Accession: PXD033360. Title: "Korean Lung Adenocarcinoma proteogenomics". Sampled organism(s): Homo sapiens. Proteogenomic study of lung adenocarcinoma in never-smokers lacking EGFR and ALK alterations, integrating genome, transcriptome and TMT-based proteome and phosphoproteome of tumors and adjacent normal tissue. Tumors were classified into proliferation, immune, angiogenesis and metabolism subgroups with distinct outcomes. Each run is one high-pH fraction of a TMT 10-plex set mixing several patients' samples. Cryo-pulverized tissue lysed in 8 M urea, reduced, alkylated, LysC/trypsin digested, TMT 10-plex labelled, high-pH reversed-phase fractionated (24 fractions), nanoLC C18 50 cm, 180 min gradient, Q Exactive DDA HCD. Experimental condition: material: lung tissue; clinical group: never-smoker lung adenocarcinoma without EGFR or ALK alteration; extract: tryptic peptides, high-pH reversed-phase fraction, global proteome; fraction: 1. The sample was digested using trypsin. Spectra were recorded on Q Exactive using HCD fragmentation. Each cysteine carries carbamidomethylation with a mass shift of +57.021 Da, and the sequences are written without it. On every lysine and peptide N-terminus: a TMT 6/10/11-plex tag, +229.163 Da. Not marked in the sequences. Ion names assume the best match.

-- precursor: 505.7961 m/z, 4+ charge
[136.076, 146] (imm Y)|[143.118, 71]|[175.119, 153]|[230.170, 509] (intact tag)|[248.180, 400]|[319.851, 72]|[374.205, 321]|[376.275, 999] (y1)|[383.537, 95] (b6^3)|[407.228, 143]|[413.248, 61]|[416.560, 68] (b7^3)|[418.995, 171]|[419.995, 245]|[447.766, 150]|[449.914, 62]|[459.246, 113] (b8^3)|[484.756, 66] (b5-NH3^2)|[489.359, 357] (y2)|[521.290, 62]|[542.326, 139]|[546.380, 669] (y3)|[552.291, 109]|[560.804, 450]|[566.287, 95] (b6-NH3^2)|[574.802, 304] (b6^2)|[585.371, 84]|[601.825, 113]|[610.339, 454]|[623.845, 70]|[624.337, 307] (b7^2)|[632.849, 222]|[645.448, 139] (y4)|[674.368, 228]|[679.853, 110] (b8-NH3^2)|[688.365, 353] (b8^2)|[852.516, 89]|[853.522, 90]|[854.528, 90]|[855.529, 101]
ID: RRPWCYVQVGLK, probability 99%
Chemical formula: C87[13C]8H152N24[15N]2O20S
Precursor error: -2.6 ppm
Share of listed intensity explained: 51%
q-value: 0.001
Organism: Homo sapiens
Precursor neutral mass: 2019.155 Da
Stretches of unproven order: R1-Y6